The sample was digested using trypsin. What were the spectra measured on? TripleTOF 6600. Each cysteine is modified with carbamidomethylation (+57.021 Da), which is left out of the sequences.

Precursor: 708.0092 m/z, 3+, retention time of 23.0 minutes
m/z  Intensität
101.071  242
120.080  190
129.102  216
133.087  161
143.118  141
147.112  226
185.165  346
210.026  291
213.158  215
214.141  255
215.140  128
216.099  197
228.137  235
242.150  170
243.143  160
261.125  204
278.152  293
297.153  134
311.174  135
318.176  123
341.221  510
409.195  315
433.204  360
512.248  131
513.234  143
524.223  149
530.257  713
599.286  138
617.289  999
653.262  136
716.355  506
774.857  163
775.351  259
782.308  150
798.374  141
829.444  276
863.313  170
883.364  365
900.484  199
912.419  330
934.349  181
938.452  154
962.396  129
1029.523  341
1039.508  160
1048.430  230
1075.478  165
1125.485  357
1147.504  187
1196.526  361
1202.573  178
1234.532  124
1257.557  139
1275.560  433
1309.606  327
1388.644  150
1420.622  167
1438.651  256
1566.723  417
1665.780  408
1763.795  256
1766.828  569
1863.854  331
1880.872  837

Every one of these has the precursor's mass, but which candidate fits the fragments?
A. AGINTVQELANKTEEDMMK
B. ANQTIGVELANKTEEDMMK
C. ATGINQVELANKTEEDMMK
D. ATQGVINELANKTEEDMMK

A (AGINTVQELANKTEEDMMK). Matched b and y ions: 16 for A, 11 for B, 12 for C and 12 for D.

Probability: 0.99
Marked peaks: 147.112 (y1+); 278.152 (y2+); 409.195 (y3+); 524.223 (y4+); 653.262 (y5+); 782.308 (y6+); 883.364 (y7+); 1125.485 (y9+); 1196.526 (y10+); 1309.606 (y11+); 1438.651 (y12+); 1566.723 (y13+); 1665.780 (y14+); 1766.828 (y15+); 1880.872 (y16+); 242.150 (b3+); 129.102 (y1-H2O+); 261.125 (y2-NH3+); 1420.622 (y12-H2O+); 774.857 (y13-H2O++); 775.351 (y13-NH3++); 1863.854 (y16-NH3+); 101.071 (a2+)